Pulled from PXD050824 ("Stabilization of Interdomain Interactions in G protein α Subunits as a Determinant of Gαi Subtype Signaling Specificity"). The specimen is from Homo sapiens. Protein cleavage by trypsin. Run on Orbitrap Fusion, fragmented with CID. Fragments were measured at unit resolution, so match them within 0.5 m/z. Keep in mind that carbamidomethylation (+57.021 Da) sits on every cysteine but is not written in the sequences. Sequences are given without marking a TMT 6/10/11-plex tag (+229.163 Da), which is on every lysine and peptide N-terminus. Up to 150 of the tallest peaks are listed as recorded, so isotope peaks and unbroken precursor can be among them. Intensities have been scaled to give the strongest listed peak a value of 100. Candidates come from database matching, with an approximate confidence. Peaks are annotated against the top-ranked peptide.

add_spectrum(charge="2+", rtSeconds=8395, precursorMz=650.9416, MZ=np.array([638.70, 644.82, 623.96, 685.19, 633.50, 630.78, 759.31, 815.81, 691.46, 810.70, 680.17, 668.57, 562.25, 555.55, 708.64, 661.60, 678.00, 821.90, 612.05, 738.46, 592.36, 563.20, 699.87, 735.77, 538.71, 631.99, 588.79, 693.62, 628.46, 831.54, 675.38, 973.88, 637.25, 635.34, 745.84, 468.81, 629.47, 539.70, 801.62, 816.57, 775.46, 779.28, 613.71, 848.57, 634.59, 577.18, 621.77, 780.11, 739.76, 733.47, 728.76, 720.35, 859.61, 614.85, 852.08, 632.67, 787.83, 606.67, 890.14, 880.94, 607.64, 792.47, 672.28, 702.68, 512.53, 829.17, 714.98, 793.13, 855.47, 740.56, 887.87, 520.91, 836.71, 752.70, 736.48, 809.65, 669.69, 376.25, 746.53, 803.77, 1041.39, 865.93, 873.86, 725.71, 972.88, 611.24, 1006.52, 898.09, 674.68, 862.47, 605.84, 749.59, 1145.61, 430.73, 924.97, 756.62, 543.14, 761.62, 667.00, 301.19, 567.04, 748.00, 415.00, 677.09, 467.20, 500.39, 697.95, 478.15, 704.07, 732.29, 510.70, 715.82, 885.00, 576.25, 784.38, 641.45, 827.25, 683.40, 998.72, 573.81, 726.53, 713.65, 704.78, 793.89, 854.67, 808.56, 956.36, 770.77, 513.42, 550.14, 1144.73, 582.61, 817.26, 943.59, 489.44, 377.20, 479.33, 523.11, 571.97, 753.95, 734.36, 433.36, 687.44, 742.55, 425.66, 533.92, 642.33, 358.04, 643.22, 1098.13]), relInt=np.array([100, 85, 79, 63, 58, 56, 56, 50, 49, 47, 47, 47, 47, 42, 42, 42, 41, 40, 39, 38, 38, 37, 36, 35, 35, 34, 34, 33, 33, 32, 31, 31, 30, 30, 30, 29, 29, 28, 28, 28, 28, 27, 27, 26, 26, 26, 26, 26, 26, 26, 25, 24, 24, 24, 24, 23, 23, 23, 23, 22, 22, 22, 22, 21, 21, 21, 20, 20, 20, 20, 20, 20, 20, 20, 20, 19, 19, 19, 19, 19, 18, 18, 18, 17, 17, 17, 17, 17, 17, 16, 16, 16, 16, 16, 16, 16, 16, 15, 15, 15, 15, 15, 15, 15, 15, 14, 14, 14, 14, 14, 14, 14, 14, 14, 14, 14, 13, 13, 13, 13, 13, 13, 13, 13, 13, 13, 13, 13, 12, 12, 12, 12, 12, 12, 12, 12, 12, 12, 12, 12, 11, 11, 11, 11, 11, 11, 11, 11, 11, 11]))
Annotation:
y1 +K: 376.25
y2 +W: 562.25
y3 +A: 633.50
y4 +L: 746.53
y5 +L: 859.61
b3 +VLL: 555.55
b4 +L: 668.57
y3 isotope: 634.59
b4 isotope: 669.69
Best candidate: VLLLAWK, fairly confident
Molecular formula: C59[13C]8H111N11[15N]2O12; Theoretical neutral mass: 1299.8684 Da; Mass error: +0.2 ppm; Intensity explained: 8%